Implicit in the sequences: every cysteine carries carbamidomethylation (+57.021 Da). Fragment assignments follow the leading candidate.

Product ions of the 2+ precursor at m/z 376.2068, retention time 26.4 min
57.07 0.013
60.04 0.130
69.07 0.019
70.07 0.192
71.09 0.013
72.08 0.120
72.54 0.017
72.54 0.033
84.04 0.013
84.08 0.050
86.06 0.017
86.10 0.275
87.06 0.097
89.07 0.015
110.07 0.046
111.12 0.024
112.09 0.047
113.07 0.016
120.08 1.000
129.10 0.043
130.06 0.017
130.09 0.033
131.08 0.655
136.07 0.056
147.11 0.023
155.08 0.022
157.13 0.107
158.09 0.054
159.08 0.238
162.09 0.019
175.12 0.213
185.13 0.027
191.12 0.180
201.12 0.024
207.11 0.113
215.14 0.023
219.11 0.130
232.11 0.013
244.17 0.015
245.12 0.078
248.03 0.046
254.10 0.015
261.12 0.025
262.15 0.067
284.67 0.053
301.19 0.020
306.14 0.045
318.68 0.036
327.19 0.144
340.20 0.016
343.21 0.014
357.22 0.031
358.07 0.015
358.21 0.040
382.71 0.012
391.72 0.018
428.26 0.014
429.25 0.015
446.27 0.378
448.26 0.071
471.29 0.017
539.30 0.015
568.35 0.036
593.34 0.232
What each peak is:
y1	175.12
y2	262.15
y4	446.27
y5	593.34
b2	159.08
b3	306.14
y1-17	158.09
y2-17	245.12
y3-18	357.22
y3-17	358.21
y4-18	428.26
y4-17	429.25
a1	60.04
a2	131.08
internal AL-28	157.13
internal AL	185.13
internal AF-28	191.12
internal LS	201.12
internal AF	219.11
immonium L/I	86.10
immonium R-17	112.09
immonium F	120.08
Top hit: SAFALSR
Chance of being right: 85%
Modifications: none; Monoisotopic mass: 750.4024 Da; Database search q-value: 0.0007; Protein match: Adenosylcobinamide kinase (cobP, A0A0K2GAN4); Location: 19-25; Species: Nitrospira moscoviensis

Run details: The sample was obtained from Nitrospira moscoviensis. The protease used was trypsin. MS used: Q Exactive.